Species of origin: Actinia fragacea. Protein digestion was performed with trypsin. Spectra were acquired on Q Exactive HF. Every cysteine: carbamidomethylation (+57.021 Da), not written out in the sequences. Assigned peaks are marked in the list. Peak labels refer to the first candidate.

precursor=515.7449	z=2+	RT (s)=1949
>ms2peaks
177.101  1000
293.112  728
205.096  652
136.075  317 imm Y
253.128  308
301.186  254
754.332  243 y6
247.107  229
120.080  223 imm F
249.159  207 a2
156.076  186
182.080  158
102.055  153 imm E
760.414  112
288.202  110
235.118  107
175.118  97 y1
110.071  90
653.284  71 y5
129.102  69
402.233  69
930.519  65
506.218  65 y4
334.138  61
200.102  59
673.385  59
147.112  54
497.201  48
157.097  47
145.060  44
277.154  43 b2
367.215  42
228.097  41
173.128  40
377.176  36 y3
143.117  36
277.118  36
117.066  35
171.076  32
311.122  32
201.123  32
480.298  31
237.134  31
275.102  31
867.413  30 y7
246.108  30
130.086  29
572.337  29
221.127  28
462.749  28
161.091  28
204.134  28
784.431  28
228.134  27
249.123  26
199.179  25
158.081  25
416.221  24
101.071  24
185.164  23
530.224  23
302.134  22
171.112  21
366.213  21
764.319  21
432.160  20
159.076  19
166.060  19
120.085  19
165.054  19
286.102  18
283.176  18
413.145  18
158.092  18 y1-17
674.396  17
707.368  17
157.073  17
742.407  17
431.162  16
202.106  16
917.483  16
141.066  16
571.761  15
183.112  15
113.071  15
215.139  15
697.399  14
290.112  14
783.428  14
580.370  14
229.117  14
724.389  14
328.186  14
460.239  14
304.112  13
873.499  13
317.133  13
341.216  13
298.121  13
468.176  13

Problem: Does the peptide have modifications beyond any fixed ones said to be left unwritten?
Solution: No, nothing to report.

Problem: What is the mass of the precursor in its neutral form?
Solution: Applying (m/z − 1.00728) × 2 yields 1029.475 Da.

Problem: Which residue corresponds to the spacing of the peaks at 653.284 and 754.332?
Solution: Observed difference: 101.048. Matching residue: threonine (T). Residue mass: 101.048.

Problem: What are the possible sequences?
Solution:
1) YLTFESDR, probability 0.99

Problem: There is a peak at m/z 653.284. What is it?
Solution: Peak at m/z 653.284, assigned y5: the last 5 residues (FESDR), charge 1+.

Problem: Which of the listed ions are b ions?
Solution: b2.